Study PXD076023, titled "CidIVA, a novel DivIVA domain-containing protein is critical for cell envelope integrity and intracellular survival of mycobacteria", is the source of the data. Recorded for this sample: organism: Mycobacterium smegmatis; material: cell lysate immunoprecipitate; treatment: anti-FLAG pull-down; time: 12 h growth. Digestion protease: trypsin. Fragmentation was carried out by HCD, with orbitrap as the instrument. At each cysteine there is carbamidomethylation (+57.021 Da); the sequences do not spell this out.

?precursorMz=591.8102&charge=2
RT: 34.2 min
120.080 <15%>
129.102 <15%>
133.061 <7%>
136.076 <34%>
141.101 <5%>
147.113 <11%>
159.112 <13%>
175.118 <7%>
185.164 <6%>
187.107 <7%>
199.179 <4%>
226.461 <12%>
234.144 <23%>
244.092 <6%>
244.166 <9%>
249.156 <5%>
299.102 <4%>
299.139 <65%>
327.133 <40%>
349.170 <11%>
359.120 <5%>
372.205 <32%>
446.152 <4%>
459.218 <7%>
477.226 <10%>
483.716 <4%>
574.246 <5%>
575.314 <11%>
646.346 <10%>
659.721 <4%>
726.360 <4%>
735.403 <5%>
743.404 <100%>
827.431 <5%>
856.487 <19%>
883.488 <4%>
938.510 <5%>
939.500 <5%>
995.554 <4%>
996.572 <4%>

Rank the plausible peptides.
YYLPAAESLR - high

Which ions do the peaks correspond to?
y1 +R (175.118); y5 (575.314); y6 +A (646.346); y7 +P (743.404); y7++ (372.205); y8 +L (856.487); b2 +YY (327.133); a2 (299.139); immonium Y (136.076)

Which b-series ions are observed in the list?
b2.

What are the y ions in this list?
y1, y5, y6, y7 and y8.

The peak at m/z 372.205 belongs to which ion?
The signal at m/z 372.205 is annotated y7++: the last 7 residues (PAAESLR), charge 2+.